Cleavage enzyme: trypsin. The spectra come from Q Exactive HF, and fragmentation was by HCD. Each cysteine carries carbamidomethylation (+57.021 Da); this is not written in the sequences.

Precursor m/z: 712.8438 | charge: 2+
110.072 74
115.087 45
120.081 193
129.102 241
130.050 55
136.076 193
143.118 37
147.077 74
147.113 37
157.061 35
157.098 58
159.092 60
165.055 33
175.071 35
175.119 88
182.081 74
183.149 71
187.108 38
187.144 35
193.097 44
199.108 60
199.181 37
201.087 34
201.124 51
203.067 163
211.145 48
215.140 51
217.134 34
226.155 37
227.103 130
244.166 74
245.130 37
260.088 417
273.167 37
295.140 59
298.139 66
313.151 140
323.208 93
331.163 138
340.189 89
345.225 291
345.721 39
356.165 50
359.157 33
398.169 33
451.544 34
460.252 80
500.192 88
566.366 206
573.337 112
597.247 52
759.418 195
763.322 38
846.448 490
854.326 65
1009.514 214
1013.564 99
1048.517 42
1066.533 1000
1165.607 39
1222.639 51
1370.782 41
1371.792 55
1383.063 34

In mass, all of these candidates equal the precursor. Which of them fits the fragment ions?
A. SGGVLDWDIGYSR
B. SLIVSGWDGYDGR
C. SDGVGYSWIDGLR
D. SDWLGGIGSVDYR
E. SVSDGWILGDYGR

C, which is SDGVGYSWIDGLR.

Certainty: near certain
Labelled peaks:
1066.533	y9
846.448	y7
260.088	b3
345.225	y3
129.102	internal GV-CO
1009.514	y8
759.418	y6
136.076	imm. Y
203.067	b2
331.163	a4
573.337	y5
175.119	y1
460.252	y4
159.092	imm. W
157.098	internal GV
1048.517	y9-H2O
1165.607	y10
175.071	a2
398.169	b5-H2O
359.157	b4